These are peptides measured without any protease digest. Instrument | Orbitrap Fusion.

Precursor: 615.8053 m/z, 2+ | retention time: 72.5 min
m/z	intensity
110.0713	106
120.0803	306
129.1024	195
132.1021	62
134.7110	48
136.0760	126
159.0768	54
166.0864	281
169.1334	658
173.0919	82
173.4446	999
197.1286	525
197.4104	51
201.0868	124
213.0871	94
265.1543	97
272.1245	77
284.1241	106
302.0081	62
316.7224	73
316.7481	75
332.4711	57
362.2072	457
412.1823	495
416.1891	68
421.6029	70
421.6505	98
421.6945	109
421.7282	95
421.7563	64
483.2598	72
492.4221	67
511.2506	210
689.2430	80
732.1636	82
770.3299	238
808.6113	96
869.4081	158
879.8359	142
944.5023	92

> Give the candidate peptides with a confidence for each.
AEASPDAQVPVF
Probability correct: 99%

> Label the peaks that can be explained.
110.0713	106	?
120.0803	306	imm F
129.1024	195	?
132.1021	62	?
134.7110	48	?
136.0760	126	?
159.0768	54	?
166.0864	281	y1
169.1334	658	?
173.0919	82	a2
173.4446	999	?
197.1286	525	?
197.4104	51	?
201.0868	124	b2
213.0871	94	?
265.1543	97	y2
272.1245	77	b3
284.1241	106	int(PDA)
302.0081	62	?
316.7224	73	?
316.7481	75	?
332.4711	57	?
362.2072	457	y3
412.1823	495	int(PDAQ)
416.1891	68	?
421.6029	70	?
421.6505	98	?
421.6945	109	?
421.7282	95	?
421.7563	64	?
483.2598	72	?
492.4221	67	?
511.2506	210	int(PDAQV)
689.2430	80	?
732.1636	82	?
770.3299	238	b8
808.6113	96	?
869.4081	158	?
879.8359	142	?
944.5023	92	?